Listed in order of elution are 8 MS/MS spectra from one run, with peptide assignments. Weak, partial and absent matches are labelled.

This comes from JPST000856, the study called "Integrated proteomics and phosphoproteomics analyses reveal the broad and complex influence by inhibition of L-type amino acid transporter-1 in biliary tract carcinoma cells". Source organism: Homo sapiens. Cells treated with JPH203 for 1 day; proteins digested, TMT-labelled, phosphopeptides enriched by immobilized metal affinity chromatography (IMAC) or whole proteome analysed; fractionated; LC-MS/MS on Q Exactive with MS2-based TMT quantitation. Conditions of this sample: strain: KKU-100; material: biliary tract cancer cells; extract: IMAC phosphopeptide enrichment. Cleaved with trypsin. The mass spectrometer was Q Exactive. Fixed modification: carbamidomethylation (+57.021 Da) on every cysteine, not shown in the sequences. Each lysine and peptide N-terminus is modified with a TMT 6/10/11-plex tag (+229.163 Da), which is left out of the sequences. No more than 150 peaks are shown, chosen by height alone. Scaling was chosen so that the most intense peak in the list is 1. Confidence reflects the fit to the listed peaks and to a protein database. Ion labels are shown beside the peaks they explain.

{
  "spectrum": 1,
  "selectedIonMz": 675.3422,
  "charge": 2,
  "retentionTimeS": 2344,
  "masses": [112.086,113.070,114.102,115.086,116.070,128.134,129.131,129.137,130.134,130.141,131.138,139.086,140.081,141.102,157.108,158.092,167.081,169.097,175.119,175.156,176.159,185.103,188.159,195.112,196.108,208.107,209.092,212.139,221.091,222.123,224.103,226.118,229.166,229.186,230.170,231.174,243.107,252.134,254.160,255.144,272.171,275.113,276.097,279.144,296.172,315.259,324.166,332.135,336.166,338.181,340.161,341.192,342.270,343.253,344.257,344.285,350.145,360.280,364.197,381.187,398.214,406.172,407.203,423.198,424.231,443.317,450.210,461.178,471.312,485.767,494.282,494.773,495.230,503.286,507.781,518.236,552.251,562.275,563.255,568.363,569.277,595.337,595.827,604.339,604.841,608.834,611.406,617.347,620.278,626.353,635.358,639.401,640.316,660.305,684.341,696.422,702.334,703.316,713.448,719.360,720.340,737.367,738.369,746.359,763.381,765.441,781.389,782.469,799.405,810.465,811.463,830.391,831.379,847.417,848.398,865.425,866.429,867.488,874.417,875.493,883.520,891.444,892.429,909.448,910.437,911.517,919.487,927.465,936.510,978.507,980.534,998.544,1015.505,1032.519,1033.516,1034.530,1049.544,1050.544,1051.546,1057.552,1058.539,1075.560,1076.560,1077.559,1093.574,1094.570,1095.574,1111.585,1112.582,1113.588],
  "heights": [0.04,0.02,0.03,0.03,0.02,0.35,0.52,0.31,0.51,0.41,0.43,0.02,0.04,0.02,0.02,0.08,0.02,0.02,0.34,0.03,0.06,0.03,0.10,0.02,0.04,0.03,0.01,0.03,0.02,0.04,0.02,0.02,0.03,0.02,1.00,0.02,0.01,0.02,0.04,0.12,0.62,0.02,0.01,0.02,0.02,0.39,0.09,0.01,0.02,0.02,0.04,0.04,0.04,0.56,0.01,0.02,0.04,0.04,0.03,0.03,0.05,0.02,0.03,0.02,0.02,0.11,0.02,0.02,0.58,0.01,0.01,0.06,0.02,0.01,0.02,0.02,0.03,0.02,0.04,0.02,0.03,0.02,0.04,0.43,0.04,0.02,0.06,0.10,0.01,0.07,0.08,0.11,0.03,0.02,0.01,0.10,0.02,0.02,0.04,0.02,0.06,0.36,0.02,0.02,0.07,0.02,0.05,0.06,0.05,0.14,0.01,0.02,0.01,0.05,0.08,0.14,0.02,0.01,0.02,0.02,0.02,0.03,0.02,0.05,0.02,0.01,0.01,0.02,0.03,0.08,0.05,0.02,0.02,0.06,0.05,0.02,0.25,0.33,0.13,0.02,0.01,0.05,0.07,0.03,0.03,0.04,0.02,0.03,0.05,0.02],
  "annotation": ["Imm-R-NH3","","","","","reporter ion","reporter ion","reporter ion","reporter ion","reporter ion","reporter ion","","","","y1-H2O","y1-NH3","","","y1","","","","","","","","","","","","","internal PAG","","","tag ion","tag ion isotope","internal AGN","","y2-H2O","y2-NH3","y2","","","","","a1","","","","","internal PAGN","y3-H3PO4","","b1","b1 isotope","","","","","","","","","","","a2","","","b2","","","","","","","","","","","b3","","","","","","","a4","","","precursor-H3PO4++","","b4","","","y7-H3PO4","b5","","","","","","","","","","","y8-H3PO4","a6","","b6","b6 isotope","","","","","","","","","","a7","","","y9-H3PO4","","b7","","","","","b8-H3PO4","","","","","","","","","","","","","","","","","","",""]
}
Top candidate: IQPAGNTS(+79.97)PR, 98%
Elemental formula: C51[13C]4H94N16[15N]O20P
Protein's organism: Homo sapiens

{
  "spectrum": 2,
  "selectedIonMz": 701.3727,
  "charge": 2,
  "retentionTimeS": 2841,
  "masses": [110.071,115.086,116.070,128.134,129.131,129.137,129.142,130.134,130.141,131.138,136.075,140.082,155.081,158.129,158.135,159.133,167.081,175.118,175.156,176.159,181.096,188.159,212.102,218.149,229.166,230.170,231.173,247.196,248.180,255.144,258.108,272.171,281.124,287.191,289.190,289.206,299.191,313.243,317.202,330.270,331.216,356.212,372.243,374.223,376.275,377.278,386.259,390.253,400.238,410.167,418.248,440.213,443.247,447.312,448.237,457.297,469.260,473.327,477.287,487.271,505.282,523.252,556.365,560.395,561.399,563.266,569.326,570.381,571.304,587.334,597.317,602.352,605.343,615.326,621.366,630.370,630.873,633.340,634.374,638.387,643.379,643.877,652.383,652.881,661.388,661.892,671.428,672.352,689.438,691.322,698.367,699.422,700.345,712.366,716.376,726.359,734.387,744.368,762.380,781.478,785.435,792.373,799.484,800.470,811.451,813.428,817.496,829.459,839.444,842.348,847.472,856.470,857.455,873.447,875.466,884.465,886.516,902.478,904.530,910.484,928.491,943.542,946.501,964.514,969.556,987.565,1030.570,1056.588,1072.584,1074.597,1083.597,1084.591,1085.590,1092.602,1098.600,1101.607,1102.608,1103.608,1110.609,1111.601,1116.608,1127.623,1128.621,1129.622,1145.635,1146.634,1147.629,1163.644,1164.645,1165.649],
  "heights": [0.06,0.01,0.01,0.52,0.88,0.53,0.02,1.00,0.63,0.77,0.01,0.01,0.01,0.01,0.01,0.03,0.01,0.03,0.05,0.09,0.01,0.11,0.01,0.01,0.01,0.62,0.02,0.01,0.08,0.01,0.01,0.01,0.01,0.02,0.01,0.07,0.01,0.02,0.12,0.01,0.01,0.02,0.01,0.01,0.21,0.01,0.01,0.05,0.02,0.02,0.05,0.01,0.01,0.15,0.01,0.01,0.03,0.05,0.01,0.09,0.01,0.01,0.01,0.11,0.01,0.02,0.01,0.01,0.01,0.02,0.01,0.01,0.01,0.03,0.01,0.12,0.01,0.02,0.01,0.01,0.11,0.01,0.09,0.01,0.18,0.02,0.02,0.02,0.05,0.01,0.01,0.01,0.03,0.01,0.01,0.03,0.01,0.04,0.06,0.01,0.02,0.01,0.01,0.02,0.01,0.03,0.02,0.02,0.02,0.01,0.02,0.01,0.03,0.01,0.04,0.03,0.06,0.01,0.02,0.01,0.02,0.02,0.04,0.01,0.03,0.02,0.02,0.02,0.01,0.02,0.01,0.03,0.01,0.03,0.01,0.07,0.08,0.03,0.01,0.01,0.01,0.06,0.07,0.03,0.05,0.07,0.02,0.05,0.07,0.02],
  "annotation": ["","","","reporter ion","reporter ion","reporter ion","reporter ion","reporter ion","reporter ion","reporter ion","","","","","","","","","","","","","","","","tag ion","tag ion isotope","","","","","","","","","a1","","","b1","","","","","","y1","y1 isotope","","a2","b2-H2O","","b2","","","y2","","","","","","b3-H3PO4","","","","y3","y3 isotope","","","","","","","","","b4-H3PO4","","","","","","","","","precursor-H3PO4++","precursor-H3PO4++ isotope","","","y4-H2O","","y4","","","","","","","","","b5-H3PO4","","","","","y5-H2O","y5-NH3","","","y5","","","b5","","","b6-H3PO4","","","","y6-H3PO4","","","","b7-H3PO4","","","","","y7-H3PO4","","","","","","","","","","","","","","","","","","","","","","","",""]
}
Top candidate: STS(+79.97)QELAK, 95%
Elemental formula: C51[13C]8H103N12[15N]2O22P
Protein's organism: Homo sapiens

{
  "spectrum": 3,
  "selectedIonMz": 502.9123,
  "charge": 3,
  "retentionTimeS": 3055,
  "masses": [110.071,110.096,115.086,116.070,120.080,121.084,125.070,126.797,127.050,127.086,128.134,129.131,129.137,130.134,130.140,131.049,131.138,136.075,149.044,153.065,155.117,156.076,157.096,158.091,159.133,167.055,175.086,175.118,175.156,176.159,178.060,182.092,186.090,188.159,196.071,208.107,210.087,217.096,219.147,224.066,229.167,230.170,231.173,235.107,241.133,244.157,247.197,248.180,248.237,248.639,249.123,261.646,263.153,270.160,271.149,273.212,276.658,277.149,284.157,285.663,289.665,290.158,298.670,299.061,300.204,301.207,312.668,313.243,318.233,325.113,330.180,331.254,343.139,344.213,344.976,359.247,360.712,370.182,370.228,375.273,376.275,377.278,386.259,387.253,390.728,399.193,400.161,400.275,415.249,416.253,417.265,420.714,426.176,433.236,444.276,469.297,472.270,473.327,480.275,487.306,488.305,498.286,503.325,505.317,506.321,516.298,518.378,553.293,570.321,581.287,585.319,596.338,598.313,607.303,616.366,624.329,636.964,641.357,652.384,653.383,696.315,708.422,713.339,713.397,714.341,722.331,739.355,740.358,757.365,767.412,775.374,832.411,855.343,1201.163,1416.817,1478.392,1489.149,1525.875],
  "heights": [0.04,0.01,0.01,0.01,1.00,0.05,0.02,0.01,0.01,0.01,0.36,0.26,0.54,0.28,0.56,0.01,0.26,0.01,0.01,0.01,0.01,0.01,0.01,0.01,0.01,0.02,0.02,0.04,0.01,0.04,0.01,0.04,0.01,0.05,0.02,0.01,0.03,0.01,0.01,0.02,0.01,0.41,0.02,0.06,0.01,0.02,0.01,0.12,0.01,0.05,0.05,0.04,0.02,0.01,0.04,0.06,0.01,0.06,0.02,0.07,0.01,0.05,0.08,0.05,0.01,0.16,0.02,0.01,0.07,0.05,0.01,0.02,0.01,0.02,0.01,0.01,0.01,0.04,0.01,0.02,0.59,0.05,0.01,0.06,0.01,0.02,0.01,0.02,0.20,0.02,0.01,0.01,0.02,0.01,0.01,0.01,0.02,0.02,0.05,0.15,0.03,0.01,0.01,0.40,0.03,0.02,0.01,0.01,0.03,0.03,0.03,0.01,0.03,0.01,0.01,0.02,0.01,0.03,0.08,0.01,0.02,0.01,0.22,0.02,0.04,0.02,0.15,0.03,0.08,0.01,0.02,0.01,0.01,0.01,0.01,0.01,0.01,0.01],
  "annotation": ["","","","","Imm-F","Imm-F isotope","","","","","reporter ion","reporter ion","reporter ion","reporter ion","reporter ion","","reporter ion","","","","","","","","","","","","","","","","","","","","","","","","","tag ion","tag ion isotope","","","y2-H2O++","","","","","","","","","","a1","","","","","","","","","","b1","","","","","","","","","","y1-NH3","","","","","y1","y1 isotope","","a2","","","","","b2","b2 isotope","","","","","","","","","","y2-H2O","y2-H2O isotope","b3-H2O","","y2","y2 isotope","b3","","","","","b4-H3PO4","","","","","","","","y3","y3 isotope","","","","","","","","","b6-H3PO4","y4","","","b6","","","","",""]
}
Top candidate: ANTS(+79.97)GDFEK, 95%
Elemental formula: C56[13C]8H102N13[15N]2O24P

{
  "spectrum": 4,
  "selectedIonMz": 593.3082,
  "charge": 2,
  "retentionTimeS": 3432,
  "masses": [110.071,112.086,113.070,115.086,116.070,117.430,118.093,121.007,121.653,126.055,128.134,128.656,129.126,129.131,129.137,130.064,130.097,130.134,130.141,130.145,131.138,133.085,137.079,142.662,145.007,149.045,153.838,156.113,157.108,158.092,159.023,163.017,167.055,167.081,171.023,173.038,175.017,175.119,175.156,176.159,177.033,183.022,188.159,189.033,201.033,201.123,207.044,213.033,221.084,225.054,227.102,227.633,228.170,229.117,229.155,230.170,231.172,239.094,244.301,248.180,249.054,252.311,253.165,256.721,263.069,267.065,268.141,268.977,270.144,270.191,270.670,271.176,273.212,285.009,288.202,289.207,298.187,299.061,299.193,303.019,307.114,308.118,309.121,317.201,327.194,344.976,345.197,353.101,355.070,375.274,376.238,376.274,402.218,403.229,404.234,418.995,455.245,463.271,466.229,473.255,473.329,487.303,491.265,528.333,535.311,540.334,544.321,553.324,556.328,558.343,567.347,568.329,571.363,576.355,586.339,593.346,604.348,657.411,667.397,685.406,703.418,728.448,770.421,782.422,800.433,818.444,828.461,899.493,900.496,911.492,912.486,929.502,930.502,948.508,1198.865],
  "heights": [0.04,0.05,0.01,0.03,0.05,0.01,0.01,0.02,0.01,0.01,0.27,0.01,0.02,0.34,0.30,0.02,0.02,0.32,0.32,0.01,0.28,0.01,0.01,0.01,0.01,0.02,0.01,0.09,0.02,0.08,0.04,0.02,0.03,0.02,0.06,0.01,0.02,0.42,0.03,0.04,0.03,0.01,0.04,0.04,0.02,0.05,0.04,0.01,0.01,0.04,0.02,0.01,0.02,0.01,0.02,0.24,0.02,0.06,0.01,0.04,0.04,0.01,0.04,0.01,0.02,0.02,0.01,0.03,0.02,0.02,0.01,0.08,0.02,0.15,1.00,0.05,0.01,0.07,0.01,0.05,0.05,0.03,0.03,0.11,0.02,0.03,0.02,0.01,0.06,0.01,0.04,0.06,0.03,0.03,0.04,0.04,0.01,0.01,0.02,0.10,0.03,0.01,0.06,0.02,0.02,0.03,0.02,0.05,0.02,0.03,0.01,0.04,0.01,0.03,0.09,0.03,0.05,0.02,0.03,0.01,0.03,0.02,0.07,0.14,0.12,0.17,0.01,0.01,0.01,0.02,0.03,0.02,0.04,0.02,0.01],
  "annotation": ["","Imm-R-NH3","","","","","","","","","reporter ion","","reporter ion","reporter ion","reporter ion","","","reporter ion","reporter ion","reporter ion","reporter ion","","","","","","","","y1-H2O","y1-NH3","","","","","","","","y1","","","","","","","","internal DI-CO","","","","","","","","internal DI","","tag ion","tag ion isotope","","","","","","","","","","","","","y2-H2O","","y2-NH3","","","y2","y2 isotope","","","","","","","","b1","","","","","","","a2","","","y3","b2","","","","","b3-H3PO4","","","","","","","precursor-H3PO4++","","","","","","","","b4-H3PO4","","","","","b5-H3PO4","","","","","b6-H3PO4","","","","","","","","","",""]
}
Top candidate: SSS(+79.97)LVDIR, 95%
Elemental formula: C44[13C]4H86N12[15N]O19P
Protein's organism: Homo sapiens

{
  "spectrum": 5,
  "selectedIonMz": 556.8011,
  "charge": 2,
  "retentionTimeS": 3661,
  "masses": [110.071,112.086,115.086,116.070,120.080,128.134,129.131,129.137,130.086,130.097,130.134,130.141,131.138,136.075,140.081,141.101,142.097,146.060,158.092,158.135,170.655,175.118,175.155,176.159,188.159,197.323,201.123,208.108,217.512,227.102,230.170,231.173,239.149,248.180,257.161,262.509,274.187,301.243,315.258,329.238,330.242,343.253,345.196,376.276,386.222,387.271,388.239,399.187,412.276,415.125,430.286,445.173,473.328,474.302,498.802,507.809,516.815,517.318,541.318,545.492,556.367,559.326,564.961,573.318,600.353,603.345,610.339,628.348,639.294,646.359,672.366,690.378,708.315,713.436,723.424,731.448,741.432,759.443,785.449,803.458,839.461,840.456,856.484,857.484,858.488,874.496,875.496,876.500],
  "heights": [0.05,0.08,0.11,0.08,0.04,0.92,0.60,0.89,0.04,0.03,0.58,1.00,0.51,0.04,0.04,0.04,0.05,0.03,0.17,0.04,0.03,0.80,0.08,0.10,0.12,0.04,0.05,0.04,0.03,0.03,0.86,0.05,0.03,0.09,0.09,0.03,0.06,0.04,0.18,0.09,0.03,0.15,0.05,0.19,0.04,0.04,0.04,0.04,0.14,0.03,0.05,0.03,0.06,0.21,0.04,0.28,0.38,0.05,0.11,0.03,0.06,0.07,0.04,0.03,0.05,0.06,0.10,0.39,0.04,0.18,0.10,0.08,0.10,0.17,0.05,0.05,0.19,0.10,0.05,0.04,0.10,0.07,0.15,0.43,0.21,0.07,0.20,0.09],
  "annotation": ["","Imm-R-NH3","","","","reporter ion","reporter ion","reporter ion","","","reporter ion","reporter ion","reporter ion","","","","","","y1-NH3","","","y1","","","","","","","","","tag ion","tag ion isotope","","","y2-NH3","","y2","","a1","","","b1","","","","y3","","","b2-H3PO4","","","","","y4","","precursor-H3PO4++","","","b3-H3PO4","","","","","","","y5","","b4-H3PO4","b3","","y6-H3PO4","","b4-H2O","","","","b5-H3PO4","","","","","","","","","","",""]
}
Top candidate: IS(+79.97)ESLVR, 99%
Elemental formula: C42[13C]4H83N11[15N]O17P
Protein's organism: Homo sapiens

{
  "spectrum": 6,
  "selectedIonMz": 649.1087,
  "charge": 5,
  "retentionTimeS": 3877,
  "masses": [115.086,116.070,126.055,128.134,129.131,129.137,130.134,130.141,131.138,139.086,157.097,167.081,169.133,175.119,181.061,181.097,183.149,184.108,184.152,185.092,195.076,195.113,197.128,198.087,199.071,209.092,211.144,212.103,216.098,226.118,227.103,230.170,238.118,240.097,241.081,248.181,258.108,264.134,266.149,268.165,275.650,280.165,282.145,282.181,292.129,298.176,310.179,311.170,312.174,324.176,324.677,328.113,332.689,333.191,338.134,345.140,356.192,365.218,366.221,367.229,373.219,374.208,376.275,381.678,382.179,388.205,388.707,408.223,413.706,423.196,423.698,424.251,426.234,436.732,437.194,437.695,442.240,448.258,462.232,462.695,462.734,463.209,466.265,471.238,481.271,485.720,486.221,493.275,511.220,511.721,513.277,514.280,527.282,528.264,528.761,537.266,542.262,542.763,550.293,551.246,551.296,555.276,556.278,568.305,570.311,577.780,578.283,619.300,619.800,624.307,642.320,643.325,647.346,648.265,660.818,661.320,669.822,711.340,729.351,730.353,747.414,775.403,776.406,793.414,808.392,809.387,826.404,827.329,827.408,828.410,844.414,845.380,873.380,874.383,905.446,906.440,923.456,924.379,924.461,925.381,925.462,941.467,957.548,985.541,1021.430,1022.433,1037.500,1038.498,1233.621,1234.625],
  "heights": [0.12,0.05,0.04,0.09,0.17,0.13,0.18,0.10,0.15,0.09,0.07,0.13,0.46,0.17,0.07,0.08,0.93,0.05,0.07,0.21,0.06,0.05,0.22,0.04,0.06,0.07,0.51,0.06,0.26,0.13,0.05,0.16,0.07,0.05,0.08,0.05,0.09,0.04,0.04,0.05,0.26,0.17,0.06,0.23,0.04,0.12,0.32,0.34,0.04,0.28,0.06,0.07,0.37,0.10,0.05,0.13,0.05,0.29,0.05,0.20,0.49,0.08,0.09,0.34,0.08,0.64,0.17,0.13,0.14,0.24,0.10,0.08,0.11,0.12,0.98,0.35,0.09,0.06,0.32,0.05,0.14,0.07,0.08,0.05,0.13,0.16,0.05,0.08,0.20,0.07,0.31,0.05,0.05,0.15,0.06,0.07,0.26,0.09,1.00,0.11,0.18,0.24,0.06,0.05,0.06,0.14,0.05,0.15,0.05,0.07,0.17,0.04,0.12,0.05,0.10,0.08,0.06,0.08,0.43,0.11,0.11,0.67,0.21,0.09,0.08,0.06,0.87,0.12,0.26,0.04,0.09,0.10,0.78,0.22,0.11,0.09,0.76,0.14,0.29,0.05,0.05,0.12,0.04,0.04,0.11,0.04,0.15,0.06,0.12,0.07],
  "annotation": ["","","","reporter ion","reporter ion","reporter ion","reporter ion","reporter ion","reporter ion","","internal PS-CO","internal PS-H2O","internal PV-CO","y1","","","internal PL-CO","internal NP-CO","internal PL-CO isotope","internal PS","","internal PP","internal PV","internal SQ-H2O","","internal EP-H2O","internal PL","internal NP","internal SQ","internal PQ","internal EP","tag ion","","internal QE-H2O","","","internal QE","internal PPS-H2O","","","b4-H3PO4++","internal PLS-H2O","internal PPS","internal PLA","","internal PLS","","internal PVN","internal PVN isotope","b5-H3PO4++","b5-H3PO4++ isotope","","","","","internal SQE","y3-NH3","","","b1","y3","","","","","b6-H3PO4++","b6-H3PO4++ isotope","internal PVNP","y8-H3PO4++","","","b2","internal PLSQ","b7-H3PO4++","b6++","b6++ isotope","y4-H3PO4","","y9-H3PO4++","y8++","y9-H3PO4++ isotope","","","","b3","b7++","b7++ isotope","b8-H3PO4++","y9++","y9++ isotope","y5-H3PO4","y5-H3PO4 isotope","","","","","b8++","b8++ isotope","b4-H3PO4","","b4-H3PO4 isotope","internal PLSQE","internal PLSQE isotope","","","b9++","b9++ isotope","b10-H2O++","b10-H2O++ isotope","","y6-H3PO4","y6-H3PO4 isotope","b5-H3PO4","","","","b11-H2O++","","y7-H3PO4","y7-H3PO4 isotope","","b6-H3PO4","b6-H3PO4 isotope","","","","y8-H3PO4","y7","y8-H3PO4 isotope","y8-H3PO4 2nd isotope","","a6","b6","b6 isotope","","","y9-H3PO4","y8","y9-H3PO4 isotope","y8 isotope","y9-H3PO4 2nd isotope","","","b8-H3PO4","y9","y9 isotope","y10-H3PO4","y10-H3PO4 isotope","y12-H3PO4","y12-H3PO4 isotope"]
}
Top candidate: HGGS(+79.97)PQPLATTPLSQEPVNPPSEAS(+79.97)PTR, 99%
Elemental formula: C130[13C]4H216N37[15N]O51P2
Protein's organism: Homo sapiens

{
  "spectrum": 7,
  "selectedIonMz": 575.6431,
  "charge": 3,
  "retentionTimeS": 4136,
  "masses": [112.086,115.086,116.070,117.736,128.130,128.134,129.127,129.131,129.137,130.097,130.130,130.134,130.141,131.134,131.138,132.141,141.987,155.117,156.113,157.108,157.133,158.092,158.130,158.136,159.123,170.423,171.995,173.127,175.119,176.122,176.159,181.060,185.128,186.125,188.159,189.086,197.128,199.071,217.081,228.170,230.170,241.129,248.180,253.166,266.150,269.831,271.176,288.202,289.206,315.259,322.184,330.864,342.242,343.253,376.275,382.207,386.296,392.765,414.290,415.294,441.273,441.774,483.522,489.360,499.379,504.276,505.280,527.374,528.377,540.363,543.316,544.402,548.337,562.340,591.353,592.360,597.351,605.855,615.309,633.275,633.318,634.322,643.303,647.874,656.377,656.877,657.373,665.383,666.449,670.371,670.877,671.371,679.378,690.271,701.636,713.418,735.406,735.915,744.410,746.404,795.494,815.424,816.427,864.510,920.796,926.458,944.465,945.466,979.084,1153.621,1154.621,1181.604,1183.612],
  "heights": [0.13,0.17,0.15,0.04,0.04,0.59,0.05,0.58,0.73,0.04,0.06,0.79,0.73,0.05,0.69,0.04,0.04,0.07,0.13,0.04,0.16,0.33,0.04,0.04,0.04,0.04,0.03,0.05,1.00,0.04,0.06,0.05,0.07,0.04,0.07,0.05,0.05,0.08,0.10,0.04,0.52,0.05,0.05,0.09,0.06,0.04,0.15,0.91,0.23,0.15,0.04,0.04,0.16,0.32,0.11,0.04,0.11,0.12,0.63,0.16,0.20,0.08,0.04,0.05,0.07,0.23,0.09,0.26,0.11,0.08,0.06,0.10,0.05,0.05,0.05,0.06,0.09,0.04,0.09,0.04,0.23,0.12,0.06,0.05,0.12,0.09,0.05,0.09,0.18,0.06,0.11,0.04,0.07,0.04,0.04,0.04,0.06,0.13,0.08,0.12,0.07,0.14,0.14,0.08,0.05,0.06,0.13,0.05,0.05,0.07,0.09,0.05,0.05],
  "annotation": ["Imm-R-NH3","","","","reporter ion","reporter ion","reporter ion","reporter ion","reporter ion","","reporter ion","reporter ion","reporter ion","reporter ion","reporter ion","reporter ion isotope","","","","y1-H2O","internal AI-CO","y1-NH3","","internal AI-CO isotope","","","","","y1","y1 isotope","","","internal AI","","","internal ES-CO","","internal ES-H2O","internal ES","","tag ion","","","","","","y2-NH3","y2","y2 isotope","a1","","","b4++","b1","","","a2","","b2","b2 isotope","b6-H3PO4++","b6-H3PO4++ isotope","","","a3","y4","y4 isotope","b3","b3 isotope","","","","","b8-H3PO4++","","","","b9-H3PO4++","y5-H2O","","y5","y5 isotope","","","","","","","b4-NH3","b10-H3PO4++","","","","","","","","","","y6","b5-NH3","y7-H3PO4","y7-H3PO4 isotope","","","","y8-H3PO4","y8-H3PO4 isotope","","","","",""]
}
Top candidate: LAIRES(+79.97)IESEIR, 99%
Elemental formula: C68[13C]4H127N19[15N]O26P
Protein's organism: Homo sapiens

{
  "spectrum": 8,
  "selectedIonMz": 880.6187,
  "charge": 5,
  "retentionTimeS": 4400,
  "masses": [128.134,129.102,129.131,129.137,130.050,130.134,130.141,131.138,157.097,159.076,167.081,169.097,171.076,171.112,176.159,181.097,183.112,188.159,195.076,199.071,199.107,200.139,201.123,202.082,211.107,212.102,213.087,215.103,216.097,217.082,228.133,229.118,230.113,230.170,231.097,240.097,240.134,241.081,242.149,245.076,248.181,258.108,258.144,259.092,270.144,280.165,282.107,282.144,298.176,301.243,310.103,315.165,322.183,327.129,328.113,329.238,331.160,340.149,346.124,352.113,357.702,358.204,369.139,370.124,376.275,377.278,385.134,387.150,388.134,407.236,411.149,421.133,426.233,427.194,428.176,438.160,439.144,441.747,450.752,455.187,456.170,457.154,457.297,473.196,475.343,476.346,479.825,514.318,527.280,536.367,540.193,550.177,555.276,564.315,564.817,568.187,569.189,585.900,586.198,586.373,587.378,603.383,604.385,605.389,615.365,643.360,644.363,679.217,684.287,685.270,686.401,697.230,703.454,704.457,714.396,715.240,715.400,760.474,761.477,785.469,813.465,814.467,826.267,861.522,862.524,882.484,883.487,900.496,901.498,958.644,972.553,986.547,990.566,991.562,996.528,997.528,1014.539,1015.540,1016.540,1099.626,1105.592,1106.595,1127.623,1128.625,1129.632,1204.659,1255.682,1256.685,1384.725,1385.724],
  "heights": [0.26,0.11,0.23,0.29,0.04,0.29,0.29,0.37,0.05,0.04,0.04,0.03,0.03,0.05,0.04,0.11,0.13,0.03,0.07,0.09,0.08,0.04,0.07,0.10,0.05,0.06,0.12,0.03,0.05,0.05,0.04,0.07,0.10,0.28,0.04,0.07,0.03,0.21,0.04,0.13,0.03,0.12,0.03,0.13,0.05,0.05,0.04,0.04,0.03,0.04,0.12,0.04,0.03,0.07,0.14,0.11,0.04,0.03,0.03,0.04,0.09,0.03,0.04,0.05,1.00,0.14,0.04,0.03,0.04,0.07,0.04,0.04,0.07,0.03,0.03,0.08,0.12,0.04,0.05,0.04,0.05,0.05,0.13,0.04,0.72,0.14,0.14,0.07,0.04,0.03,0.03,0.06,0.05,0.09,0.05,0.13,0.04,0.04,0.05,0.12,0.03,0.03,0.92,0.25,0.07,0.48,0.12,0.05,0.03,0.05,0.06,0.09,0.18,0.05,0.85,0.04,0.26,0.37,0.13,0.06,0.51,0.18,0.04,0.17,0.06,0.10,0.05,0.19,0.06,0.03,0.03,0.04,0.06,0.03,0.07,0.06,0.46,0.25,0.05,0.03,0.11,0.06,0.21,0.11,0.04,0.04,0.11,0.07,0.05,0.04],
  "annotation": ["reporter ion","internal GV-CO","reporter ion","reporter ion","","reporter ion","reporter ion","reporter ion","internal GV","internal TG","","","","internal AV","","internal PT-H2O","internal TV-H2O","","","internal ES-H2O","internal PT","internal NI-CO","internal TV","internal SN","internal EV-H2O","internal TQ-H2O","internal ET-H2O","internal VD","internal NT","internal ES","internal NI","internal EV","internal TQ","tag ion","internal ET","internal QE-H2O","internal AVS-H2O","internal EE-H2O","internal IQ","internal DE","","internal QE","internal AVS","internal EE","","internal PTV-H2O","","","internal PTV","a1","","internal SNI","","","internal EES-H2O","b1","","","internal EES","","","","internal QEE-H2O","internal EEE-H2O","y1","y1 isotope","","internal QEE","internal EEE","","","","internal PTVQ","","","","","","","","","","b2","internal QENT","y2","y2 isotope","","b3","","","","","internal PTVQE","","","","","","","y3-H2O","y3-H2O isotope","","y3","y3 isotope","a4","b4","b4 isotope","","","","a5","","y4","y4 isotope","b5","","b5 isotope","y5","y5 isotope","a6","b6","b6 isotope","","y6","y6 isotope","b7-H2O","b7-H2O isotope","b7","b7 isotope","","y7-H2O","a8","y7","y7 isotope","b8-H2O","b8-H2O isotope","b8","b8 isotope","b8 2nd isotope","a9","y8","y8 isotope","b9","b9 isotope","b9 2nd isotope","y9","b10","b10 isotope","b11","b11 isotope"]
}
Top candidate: VQGEAVSNIQENTQT(+79.97)PTVQEESEEEEVDETGVEVK, 50%; else VQGEAVSNIQENT(+79.97)QTPTVQEESEEEEVDETGVEVK, 20%; else VQGEAVSNIQENTQTPTVQEES(+79.97)EEEEVDETGVEVK, 15%; else VQGEAVSNIQENTQTPT(+79.97)VQEESEEEEVDETGVEVK, 10%
Protein's organism: Homo sapiens